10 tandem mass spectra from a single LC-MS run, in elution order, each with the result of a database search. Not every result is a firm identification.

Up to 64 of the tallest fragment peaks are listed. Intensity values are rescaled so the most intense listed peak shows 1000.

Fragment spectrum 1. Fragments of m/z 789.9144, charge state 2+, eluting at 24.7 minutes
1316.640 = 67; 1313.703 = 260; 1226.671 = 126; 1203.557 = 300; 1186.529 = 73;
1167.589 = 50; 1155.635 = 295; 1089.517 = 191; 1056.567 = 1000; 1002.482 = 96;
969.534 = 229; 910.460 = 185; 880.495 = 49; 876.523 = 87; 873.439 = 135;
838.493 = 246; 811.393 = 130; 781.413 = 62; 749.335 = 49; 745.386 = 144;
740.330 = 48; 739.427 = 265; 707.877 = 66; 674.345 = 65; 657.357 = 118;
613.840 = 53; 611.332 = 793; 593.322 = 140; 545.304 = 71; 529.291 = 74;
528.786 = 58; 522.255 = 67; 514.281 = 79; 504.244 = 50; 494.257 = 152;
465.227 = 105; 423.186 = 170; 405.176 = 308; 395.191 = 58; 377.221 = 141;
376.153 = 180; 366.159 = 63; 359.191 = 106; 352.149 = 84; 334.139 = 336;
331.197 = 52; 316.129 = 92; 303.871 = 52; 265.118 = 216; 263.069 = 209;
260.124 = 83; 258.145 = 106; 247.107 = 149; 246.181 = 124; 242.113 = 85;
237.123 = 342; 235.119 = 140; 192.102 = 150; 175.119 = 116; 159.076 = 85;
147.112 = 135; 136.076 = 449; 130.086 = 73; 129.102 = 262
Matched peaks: 147.112 -> y1, 246.181 -> y2, 377.221 -> y3, 514.281 -> y4, 611.332 -> y5, 739.427 -> y6, 838.493 -> y7, 969.534 -> y8, 1056.567 -> y9, 528.786 -> y9++, 1155.635 -> y10, 1226.671 -> y11, 613.840 -> y11++, 1313.703 -> y12, 657.357 -> y12++, 707.877 -> y13++, 265.118 -> b2, 352.149 -> b3, 423.186 -> b4, 522.255 -> b5, 740.330 -> b7, 129.102 -> y1-H2O, 130.086 -> y1-NH3, 247.107 -> b2-H2O, 334.139 -> b3-H2O, 405.176 -> b4-H2O, 504.244 -> b5-H2O, 237.123 -> a2, 395.191 -> a4, 494.257 -> a5, 159.076 -> int(SA), 235.119 -> int(PH), 242.113 -> int(TSA-H2O), 258.145 -> int(SAV), 260.124 -> int(TSA), 359.191 -> int(TSAV), 366.159 -> int(PHM), 465.227 -> int(PHMV), 136.076 -> imm(Y), 529.291 -> y9++ isotope
Peptide candidates:
  YTSAVSMVKPHMVK as its M+1 isotope	almost certain, 99%

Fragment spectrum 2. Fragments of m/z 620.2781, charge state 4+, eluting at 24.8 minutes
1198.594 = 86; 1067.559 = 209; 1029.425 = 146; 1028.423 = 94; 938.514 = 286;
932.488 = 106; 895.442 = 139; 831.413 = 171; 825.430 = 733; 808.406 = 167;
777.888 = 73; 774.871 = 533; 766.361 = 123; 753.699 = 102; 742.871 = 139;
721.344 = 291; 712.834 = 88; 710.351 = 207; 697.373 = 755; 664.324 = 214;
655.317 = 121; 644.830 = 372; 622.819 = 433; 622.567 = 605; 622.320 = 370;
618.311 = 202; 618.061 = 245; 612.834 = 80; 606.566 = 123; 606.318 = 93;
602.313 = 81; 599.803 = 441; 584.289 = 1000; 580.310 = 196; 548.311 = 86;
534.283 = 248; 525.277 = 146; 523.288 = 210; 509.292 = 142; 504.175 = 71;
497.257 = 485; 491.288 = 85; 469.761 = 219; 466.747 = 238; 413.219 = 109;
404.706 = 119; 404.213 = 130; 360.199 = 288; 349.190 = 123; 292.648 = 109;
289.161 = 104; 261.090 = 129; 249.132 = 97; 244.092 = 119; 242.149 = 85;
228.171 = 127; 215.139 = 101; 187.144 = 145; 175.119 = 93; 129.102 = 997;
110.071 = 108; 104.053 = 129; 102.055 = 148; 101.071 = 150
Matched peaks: none
Peptide candidates: unknown

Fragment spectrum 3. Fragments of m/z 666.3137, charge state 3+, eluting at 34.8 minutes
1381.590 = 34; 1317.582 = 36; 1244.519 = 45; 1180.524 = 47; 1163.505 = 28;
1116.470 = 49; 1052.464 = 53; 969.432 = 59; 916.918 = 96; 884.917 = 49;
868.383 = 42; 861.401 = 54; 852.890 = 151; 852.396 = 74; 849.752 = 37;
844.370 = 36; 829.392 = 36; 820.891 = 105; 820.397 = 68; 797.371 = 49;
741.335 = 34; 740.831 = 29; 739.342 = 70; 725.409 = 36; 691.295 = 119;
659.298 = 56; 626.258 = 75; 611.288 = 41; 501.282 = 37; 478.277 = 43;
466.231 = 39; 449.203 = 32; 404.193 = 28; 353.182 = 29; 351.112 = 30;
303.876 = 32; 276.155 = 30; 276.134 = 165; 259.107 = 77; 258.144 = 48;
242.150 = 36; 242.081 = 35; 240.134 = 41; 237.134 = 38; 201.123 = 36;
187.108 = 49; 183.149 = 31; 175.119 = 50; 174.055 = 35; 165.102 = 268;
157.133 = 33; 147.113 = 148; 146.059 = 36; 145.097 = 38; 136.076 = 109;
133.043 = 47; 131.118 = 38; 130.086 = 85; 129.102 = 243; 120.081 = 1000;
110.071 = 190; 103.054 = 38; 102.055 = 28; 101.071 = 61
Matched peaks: 147.113 -> y1, 276.155 -> y2, 466.231 -> y3, 626.258 -> y4, 739.342 -> y5, 868.383 -> y6, 969.432 -> y7, 1116.470 -> y8, 1244.519 -> y9, 1381.590 -> y10, 691.295 -> y10++, 740.831 -> y11++, 797.371 -> y12++, 276.134 -> b2, 404.193 -> b3, 129.102 -> y1-H2O, 130.086 -> y1-NH3, 258.144 -> y2-H2O, 449.203 -> y3-NH3, 1052.464 -> y8-CH4SO, 1180.524 -> y9-CH4SO, 1317.582 -> y10-CH4SO, 659.298 -> y10-CH4SO++, 259.107 -> b2-NH3, 237.134 -> int(VH), 242.150 -> int(QL), 351.112 -> int(C(+57.02)W(+3.99)), 478.277 -> int(QLVH), 101.071 -> imm(Q), 102.055 -> imm(E), 110.071 -> imm(H), 120.081 -> imm(F), 133.043 -> imm(C(cam)), 741.335 -> y11++ isotope
Peptide candidates:
  FQQLVHQM(+15.99)TELC(+57.02)W(+3.99)EK	highly likely, 90%

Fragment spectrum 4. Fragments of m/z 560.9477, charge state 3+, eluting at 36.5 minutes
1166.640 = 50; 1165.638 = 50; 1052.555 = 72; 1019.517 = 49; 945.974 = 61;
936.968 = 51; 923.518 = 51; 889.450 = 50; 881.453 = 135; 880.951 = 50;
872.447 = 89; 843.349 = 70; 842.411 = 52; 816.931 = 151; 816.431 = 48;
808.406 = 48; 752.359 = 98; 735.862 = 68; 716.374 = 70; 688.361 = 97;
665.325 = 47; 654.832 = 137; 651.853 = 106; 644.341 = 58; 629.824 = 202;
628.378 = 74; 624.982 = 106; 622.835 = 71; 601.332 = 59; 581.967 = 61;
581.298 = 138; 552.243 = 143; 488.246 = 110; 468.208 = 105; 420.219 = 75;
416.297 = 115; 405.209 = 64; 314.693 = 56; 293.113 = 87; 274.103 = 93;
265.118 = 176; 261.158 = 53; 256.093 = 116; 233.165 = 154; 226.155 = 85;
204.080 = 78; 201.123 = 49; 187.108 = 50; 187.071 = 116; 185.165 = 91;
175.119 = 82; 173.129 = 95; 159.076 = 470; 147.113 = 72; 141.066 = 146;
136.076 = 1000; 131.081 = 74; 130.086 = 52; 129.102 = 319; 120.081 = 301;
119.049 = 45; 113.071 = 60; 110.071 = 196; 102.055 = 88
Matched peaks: 175.119 -> y1, 405.209 -> y3, 552.243 -> y4, 665.325 -> y5, 752.359 -> y6, 654.832 -> y10++, 159.076 -> b2, 274.103 -> b3, 488.246 -> y4-CH4SO, 601.332 -> y5-CH4SO, 688.361 -> y6-CH4SO, 1019.517 -> y8-CH4SO, 622.835 -> y10-CH4SO++, 141.066 -> b2-H2O, 256.093 -> b3-H2O, 581.298 -> b6-NH3, 131.081 -> a2, 644.341 -> int(PKW(+31.99)IS), 102.055 -> imm(E)
Peptide candidates:
  GTDVPKW(+31.99)ISIM(+15.99)TER	highly likely, 85%
  something else	less likely, 15%

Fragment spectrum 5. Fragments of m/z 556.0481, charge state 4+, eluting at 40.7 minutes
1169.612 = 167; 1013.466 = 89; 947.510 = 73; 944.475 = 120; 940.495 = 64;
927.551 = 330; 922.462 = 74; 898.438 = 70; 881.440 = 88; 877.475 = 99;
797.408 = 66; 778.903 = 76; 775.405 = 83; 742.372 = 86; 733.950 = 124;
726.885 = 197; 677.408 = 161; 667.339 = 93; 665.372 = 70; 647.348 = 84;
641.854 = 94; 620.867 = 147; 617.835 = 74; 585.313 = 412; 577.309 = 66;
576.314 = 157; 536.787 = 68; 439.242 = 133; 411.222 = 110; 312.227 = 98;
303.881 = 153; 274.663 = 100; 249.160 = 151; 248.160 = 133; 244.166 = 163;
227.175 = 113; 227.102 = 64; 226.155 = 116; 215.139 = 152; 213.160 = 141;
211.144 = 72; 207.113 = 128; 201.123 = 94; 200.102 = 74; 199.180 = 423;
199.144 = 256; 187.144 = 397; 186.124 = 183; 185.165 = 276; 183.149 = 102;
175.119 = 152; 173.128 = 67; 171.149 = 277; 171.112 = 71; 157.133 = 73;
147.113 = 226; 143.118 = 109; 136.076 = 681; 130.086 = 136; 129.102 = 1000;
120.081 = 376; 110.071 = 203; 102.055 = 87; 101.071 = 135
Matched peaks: 147.113 -> y1, 248.160 -> y2, 411.222 -> y3, 944.475 -> y7, 536.787 -> y8++, 1169.612 -> y9, 585.313 -> y9++, 641.854 -> y10++, 186.124 -> b2, 576.314 -> b6, 647.348 -> b7, 775.405 -> b8, 129.102 -> y1-H2O, 130.086 -> y1-NH3, 778.903 -> y12-NH3++, 101.071 -> imm(Q), 102.055 -> imm(E), 136.076 -> imm(Y)
Peptide candidates:
  GKGLGYAQYLPKEQYLYTK as its M+1 isotope	almost certain, 99%

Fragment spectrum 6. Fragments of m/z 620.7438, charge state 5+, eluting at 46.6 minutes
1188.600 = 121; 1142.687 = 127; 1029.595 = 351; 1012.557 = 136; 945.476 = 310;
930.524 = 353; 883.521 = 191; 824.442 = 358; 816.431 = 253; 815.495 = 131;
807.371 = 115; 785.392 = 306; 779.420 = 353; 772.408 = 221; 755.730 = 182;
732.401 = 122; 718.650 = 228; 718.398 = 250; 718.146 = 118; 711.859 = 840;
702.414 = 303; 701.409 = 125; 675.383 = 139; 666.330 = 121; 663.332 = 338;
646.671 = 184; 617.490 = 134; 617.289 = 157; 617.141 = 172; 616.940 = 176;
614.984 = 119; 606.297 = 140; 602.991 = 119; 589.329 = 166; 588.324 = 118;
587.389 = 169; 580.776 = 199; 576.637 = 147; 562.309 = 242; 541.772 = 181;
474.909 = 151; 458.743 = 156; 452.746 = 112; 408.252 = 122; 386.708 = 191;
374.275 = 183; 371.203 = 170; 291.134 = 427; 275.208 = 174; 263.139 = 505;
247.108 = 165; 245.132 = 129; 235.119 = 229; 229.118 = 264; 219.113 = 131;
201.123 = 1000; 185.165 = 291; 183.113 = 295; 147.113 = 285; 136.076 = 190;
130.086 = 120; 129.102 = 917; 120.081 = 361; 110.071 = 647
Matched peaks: 147.113 -> y1, 275.208 -> y2, 374.275 -> y3, 587.389 -> y5, 702.414 -> y6, 815.495 -> y7, 408.252 -> y7++, 930.524 -> y8, 1029.595 -> y9, 1142.687 -> y10, 732.401 -> y20+++, 229.118 -> b2, 129.102 -> y1-H2O, 130.086 -> y1-NH3, 1012.557 -> y9-NH3, 772.408 -> b8-H2O, 386.708 -> b8-H2O++, 201.123 -> a2, 616.940 -> parent-NH3^5, 110.071 -> imm(H), 617.141 -> parent-NH3^5 isotope
Peptide candidates:
  EVAGAKPHITAAEGKLHNMIVDLDNVVKK as its M+2 isotope	highly likely, 90%

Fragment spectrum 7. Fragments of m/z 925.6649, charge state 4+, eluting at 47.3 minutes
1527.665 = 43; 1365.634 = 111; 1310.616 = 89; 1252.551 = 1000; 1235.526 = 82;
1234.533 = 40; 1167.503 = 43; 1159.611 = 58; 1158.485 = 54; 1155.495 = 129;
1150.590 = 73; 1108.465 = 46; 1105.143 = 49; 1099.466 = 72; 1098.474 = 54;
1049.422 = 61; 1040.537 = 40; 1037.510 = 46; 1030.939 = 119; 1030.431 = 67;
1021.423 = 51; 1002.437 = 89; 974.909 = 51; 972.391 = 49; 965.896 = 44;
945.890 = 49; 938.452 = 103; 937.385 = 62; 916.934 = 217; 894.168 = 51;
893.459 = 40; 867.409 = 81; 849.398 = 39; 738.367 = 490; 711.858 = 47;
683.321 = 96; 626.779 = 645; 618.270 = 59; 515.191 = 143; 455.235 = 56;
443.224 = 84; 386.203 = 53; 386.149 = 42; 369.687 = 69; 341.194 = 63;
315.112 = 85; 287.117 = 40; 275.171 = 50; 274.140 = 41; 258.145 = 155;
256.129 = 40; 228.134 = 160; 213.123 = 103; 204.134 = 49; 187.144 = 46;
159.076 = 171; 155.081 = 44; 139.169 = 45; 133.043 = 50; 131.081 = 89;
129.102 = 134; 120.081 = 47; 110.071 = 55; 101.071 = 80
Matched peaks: 204.134 -> y2, 275.171 -> y3, 916.934 -> y18++, 1167.503 -> y23++, 1365.634 -> b17, 129.102 -> y1-H2O, 258.145 -> y3-NH3, 1158.485 -> y23-H2O++, 101.071 -> imm(Q)
Peptide candidates:
  GWTGAAAGAGGATAAPPSGNQN(+0.98)GAEGDQINASKNEEDAGK as its M+1 isotope	less likely, 30%
  GWTGAAAGAGGATAAPPSGN(+0.98)QNGAEGDQINASKNEEDAGK as its M+1 isotope	less likely, 5%
  GWTGAAAGAGGATAAPPSGNQNGAEGDQINASKN(+0.98)EEDAGK as its M+1 isotope	less likely, 5%
  something else	about even, 60%

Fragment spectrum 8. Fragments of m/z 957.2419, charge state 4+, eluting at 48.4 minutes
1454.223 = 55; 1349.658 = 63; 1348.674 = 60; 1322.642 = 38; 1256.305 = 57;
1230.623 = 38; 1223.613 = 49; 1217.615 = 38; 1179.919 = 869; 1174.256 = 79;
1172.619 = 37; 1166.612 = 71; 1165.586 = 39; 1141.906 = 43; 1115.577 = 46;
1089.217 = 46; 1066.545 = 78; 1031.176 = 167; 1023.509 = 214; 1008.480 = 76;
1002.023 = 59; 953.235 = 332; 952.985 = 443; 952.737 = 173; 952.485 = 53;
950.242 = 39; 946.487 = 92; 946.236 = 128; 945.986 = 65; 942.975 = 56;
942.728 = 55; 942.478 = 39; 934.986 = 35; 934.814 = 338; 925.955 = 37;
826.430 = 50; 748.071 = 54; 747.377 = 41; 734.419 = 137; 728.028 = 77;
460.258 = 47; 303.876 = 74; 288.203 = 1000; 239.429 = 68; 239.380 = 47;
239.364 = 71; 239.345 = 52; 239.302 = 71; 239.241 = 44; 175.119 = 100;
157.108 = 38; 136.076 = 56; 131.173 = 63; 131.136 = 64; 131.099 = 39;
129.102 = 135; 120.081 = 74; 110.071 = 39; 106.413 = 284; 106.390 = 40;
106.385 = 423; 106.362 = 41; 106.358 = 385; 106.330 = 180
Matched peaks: 175.119 -> y1, 288.203 -> y2, 734.419 -> y6, 1023.509 -> y9, 1348.674 -> y12, 1223.613 -> y32+++, 460.258 -> b7++, 747.377 -> b12++, 728.028 -> b18+++, 826.430 -> b21+++, 934.814 -> b24+++, 1031.176 -> b27+++, 1179.919 -> b31+++, 1217.615 -> b32+++, 157.108 -> y1-H2O, 1322.642 -> y24-H2O++, 1230.623 -> b21-NH3++, 952.485 -> parent-H2O++++, 952.737 -> parent-NH3++++, 120.081 -> imm(F), 952.985 -> parent-NH3++++ isotope, 953.235 -> parent-NH3++++ 2nd isotope
Peptide candidates:
  RFKETTRPFSNEC(+57.02)LGTTRPVVPIDSSDFALDIR as its M+1 isotope	highly likely, 90%

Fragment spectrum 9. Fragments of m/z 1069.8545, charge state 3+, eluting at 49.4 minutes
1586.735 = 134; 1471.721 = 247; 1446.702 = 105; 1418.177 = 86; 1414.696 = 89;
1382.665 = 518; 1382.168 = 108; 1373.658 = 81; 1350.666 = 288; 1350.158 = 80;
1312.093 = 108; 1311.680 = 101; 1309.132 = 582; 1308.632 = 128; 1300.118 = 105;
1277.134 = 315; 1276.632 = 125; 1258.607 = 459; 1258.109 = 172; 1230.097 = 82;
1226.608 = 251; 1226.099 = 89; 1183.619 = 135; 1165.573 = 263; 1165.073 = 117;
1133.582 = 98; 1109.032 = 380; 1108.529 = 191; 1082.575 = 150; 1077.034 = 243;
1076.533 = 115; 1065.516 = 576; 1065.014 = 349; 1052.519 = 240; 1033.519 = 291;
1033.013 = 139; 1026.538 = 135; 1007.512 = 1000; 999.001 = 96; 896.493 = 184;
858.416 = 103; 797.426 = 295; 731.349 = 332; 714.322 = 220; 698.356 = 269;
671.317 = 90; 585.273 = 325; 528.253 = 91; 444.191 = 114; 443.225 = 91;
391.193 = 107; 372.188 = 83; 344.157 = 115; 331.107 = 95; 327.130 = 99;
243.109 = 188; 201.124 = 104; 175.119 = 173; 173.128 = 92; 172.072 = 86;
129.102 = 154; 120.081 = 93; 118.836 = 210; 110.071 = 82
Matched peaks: 175.119 -> y1, 391.193 -> y3, 528.253 -> y4, 585.273 -> y5, 698.356 -> y6, 797.426 -> y7, 896.493 -> y8, 1082.575 -> y9, 1183.619 -> y10, 1311.680 -> y12, 1471.721 -> y13, 1586.735 -> y14, 1065.014 -> y19++, 1108.529 -> y20++, 1165.073 -> y21++, 1258.109 -> y23++, 1308.632 -> y24++, 1382.168 -> y25++, 201.124 -> b2, 372.188 -> b4, 443.225 -> b5, 1033.013 -> y19-CH4SO++, 1076.533 -> y20-CH4SO++, 1226.099 -> y23-CH4SO++, 1276.632 -> y24-CH4SO++, 1300.118 -> y24-NH3++, 1350.158 -> y25-CH4SO++, 1373.658 -> y25-NH3++, 173.128 -> a2, 243.109 -> int(NGA), 344.157 -> int(TNGA), 110.071 -> imm(H), 120.081 -> imm(F), 1033.519 -> y19-CH4SO++ isotope, 1065.516 -> y19++ isotope, 1077.034 -> y20-CH4SO++ isotope, 1109.032 -> y20++ isotope, 1165.573 -> y21++ isotope, 1226.608 -> y23-CH4SO++ isotope, 1258.607 -> y23++ isotope, 1277.134 -> y24-CH4SO++ isotope, 1309.132 -> y24++ isotope, 1350.666 -> y25-CH4SO++ isotope, 1382.665 -> y25++ isotope
Peptide candidates:
  VTNGAFTGEISPGM(+15.99)IKDC(+57.02)GATWVVLGHSER as its M+2 isotope	more likely than not, 70%
  VTNGAFTGEISP(+15.99)GMIKDC(+57.02)GATWVVLGHSER as its M+2 isotope	less likely, 30%
These differ only in where the modification sits.

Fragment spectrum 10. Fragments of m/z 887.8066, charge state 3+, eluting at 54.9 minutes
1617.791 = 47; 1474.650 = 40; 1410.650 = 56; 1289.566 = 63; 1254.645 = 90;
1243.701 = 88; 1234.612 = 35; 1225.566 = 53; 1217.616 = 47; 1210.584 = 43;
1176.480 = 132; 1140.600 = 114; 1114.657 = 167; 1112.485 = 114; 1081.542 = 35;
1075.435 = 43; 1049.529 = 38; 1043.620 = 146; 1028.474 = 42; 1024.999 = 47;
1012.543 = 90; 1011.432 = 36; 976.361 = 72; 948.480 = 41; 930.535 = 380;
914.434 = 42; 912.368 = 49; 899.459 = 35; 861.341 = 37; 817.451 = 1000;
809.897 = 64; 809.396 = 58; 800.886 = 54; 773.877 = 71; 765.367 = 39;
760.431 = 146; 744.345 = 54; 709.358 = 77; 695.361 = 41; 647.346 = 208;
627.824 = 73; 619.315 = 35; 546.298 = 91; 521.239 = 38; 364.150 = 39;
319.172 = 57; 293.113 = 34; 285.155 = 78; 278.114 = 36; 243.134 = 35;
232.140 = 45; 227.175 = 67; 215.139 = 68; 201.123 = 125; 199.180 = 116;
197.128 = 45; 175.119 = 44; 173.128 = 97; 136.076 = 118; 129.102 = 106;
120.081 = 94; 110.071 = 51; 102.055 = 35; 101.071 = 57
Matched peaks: 175.119 -> y1, 232.140 -> y2, 319.172 -> y3, 546.298 -> y5, 647.346 -> y6, 760.431 -> y7, 817.451 -> y8, 930.535 -> y9, 1043.620 -> y10, 1114.657 -> y11, 1243.701 -> y12, 1217.616 -> y22++, 227.175 -> b2, 899.459 -> b8, 1012.543 -> b9, 1140.600 -> b10, 1254.645 -> b11, 627.824 -> b11++, 709.358 -> b12++, 773.877 -> b13++, 1617.791 -> b14, 809.396 -> b14++, 619.315 -> b11-NH3++, 765.367 -> b13-NH3++, 800.886 -> b14-NH3++, 199.180 -> a2, 173.128 -> int(LS-CO), 197.128 -> int(LT-H2O), 201.123 -> int(LS), 215.139 -> int(LT), 278.114 -> int(NY), 293.113 -> int(YE), 364.150 -> int(YEA), 101.071 -> imm(Q), 102.055 -> imm(E), 136.076 -> imm(Y), 809.897 -> b14++ isotope
Peptide candidates:
  LLDTQRDGLQNYEALLGLTNLSGR as its M+1 isotope	almost certain, 99%

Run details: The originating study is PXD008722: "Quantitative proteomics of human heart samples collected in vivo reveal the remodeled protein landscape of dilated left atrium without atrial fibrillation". The biological source of the sample is Homo sapiens. The sample: material: right atrium biopsy; clinical group: mitral valve regurgitation; fraction: 5. The proteins underwent trypsin digestion. Instrument used: Q Exactive. Fragmentation used: HCD.